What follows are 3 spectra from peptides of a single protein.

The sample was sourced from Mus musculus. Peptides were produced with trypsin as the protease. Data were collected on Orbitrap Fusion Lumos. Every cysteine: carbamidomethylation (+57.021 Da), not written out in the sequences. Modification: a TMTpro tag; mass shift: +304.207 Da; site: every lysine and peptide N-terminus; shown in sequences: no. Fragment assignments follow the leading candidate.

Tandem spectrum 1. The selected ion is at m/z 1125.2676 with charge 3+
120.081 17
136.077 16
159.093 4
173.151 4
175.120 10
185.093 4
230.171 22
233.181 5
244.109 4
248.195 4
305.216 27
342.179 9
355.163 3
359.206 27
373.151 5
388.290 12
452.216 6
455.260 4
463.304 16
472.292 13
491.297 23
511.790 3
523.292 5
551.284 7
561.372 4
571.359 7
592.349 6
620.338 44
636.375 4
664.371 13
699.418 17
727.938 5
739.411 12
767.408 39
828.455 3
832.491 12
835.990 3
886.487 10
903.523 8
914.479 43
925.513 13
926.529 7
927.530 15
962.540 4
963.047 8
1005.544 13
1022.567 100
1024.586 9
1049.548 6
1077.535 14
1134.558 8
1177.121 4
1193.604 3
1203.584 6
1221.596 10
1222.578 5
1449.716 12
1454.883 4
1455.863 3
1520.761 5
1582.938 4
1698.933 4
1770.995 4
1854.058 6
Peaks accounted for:
175.120  y1
359.206  y3
472.292  y4
571.359  y5
699.418  y6
828.455  y7
925.513  y8
1022.567  y9
511.790  y9++
1454.883  y10
727.938  y10++
1582.938  y12
1854.058  y15
927.530  y15++
963.047  y16++
491.297  b1
620.338  b2
767.408  b3
914.479  b4
1077.535  b5
1134.558  b6
1221.596  b7
1449.716  b9
1520.761  b10
342.179  y3-NH3
455.260  y4-NH3
1005.544  y9-NH3
1203.584  b7-H2O
463.304  a1
592.349  a2
739.411  a3
886.487  a4
1049.548  a5
1193.604  a7
185.093  internal PS
355.163  internal PEQ
452.216  internal PPEQ
551.284  internal PPEQV
561.372  internal GAK
664.371  internal PPEQVL
832.491  internal PSSGAK
120.081  imm(F)
136.077  imm(Y)
159.093  imm(W)
305.216  cleaved tag
Sequences that fit:
1. WEFFYGSLDAPSSGAKPPEQVLPSR (99%)

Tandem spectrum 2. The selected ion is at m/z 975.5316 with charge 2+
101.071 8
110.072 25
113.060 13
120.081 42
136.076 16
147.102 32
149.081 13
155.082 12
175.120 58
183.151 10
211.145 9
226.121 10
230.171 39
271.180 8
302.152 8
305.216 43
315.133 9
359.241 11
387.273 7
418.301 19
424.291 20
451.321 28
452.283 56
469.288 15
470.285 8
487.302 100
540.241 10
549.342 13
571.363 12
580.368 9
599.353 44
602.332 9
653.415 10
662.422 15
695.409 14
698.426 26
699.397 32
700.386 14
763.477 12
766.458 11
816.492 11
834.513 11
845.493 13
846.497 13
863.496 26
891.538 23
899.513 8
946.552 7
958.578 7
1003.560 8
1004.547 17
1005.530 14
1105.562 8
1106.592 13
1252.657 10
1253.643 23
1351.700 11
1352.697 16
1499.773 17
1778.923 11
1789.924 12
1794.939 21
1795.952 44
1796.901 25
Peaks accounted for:
175.120  y1
359.241  y3
487.302  y4
602.332  y5
1105.562  y10
1252.657  y11
1351.700  y12
452.283  b1
599.353  b2
698.426  b3
845.493  b4
946.552  b5
1003.560  b6
271.180  y2-NH3
469.288  y4-H2O
424.291  a1
571.363  a2
315.133  internal DQA
101.071  imm(Q)
120.081  imm(F)
305.216  cleaved tag
846.497  b4 iso1
1352.697  y12 iso1
Sequences that fit:
1. FFVFTGMTLDQALR (99%)

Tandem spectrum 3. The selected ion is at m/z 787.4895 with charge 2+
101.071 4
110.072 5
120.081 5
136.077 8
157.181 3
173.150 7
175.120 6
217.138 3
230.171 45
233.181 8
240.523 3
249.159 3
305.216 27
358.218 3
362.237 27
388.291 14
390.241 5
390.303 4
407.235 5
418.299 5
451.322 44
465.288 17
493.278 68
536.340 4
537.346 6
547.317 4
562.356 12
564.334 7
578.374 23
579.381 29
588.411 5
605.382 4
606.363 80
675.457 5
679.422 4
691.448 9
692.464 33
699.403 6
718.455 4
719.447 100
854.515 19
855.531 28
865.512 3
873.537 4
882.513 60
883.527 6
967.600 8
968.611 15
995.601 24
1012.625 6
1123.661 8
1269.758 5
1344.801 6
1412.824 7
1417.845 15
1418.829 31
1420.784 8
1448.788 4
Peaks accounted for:
451.322  y1
579.381  y2
692.464  y3
855.531  y4
968.611  y5
362.237  b1
493.278  b2
606.363  b3
719.447  b4
882.513  b5
995.601  b6
1123.661  b7
562.356  y2-NH3
465.288  a2
578.374  a3
691.448  a4
854.515  a5
967.600  a6
358.218  internal MIL
390.241  internal ILY
101.071  imm(Q)
136.077  imm(Y)
305.216  cleaved tag
Sequences that fit:
1. GMILYLQK (99%)

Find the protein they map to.
PH and SEC7 domain-containing protein 1 (Psd, Q5DTT2).

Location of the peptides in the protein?
WEFFYGSLDAPSSGAKPPEQVLPSR (240-264), FFVFTGMTLDQALR (597-610), GMILYLQK (792-799).

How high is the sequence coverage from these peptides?
They account for 47 of the protein's 1024 residues (5%).